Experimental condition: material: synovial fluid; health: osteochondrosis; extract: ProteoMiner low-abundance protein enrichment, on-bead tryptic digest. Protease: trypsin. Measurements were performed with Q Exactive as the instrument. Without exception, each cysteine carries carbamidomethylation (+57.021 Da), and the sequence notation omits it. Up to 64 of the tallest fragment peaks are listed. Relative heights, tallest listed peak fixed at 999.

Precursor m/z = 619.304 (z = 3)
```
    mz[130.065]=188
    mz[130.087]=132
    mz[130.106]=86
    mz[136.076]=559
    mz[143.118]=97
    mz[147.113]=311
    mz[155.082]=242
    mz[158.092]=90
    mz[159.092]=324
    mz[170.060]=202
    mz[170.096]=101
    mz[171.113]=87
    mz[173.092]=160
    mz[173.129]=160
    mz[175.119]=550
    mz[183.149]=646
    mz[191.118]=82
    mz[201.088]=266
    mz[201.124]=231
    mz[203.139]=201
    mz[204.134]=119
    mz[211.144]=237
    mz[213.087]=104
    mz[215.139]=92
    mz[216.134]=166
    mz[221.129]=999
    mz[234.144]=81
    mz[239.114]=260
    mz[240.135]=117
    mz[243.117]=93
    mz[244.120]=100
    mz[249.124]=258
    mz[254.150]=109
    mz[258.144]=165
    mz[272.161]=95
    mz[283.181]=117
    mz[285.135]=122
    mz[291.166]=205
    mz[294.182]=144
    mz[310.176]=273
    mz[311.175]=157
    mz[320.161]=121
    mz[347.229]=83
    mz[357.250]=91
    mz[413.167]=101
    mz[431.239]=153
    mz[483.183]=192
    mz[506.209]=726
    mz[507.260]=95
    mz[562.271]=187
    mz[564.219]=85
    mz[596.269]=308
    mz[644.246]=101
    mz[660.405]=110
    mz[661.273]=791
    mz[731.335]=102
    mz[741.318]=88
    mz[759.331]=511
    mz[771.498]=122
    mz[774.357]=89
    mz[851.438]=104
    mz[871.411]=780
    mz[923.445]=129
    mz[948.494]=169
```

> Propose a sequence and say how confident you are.
  THEDLYIIPIPNCDR, 99%

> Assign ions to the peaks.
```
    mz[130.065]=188 unassigned
    mz[130.087]=132 unassigned
    mz[130.106]=86 unassigned
    mz[136.076]=559 Y immonium
    mz[143.118]=97 unassigned
    mz[147.113]=311 unassigned
    mz[155.082]=242 unassigned
    mz[158.092]=90 y1-NH3+
    mz[159.092]=324 unassigned
    mz[170.060]=202 unassigned
    mz[170.096]=101 unassigned
    mz[171.113]=87 unassigned
    mz[173.092]=160 unassigned
    mz[173.129]=160 unassigned
    mz[175.119]=550 y1+
    mz[183.149]=646 unassigned
    mz[191.118]=82 unassigned
    mz[201.088]=266 unassigned
    mz[201.124]=231 unassigned
    mz[203.139]=201 unassigned
    mz[204.134]=119 unassigned
    mz[211.144]=237 unassigned
    mz[213.087]=104 unassigned
    mz[215.139]=92 unassigned
    mz[216.134]=166 unassigned
    mz[221.129]=999 unassigned
    mz[234.144]=81 unassigned
    mz[239.114]=260 b2+
    mz[240.135]=117 unassigned
    mz[243.117]=93 unassigned
    mz[244.120]=100 unassigned
    mz[249.124]=258 unassigned
    mz[254.150]=109 unassigned
    mz[258.144]=165 unassigned
    mz[272.161]=95 unassigned
    mz[283.181]=117 unassigned
    mz[285.135]=122 unassigned
    mz[291.166]=205 unassigned
    mz[294.182]=144 unassigned
    mz[310.176]=273 unassigned
    mz[311.175]=157 unassigned
    mz[320.161]=121 unassigned
    mz[347.229]=83 unassigned
    mz[357.250]=91 unassigned
    mz[413.167]=101 unassigned
    mz[431.239]=153 unassigned
    mz[483.183]=192 b4+
    mz[506.209]=726 unassigned
    mz[507.260]=95 unassigned
    mz[562.271]=187 unassigned
    mz[564.219]=85 y4+
    mz[596.269]=308 b5+
    mz[644.246]=101 y5-NH3+
    mz[660.405]=110 unassigned
    mz[661.273]=791 y5+
    mz[731.335]=102 a6+
    mz[741.318]=88 b6-H2O+
    mz[759.331]=511 b6+
    mz[771.498]=122 unassigned
    mz[774.357]=89 y6+
    mz[851.438]=104 unassigned
    mz[871.411]=780 y7+
    mz[923.445]=129 unassigned
    mz[948.494]=169 unassigned
```

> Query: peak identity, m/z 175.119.
The peak at m/z 175.119 belongs to y1+, i.e. the last residue (R), charge 1+.

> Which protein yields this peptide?
Insulin-like growth factor-binding protein 4 (IGFBP4, F7B7A1), residues 192 to 206.